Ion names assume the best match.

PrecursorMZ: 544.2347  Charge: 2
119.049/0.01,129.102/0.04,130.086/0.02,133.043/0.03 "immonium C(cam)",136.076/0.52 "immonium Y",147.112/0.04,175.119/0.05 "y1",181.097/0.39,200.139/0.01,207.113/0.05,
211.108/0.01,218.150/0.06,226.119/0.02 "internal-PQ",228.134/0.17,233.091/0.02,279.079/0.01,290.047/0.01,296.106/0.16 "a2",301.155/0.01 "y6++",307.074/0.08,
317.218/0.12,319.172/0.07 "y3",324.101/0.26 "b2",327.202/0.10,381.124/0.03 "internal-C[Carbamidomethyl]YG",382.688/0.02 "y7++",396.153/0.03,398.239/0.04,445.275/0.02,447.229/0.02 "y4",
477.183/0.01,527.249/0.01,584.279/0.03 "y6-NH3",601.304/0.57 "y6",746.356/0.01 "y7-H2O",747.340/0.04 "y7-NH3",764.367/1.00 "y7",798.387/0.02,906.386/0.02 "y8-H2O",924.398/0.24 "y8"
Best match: YC[Carbamidomethyl]YGPQGSR
Confidence: 99%
Molecular formula: C46H66N14O15S
Theoretical neutral mass: 1086.4553 Da
Matched intensity: 71%
Backbone bonds with an ion: 6 of 8
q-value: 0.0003
Observed mass: 1086.455 Da
Stretches of unproven order: G4-P5, G7-S8

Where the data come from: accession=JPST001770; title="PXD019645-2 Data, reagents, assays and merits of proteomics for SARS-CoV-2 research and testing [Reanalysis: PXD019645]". Protein cleavage by trypsin. Mass spectrometer: Orbitrap Fusion Lumos.